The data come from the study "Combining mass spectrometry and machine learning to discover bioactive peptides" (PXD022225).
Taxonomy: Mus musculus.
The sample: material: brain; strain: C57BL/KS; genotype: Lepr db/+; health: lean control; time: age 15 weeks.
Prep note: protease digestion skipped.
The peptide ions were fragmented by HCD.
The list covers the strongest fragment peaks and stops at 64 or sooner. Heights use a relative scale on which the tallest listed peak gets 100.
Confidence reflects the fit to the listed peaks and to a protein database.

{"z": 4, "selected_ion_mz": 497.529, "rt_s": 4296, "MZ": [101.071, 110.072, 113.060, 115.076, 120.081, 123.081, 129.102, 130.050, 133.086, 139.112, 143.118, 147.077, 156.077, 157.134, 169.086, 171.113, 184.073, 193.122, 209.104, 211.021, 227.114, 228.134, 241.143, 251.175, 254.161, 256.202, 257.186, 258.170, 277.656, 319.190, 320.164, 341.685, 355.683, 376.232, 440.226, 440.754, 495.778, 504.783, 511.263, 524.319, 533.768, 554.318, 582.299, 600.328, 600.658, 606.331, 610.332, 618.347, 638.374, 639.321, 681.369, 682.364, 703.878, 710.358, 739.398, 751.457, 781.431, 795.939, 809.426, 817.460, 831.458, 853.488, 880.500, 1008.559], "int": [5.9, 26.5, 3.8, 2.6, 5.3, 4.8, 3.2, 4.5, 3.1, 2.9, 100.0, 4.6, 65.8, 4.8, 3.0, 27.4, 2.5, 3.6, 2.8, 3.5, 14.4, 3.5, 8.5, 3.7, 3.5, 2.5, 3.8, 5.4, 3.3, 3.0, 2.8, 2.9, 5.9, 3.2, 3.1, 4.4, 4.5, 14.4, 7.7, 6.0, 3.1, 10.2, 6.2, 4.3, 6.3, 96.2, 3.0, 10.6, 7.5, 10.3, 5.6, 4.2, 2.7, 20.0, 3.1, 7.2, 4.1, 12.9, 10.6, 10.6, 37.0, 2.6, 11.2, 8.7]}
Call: AVPRGEAAGAVQELARALAH
Probability correct: 0.99
Next best: none
PTMs: none
Elemental formula: C85H143N29O26
Matched intensity: 68%
Backbone bonds with an ion: 12 of 19
Taxon: Mus musculus
Precursor neutral mass: 1986.087 Da
Order taken from the database: A1-V2, P3-E6, A15-L18
Fragment ions: 101.071: Imm-Q | 110.072: Imm-H | 143.118: a2 | 156.077: y1 | 171.113: b2 | 209.104: y2-18 | 227.114: y2 | 228.134: VQ internal | 254.161: PR internal | 376.232: y7^2+ | 440.226: PRGE internal | 440.754: y8^2+ | 495.778: y9-18^2+ | 504.783: y9^2+ | 511.263: PRGEA internal | 554.318: y10^2+ | 582.299: PRGEAA internal | 606.331: y18^3+ | 610.332: b6 | 618.347: y12^2+ | 638.374: y6 | 681.369: b7 | 751.457: y7 | 781.431: a9 | 809.426: b9 | 880.500: y8 | 1008.559: y9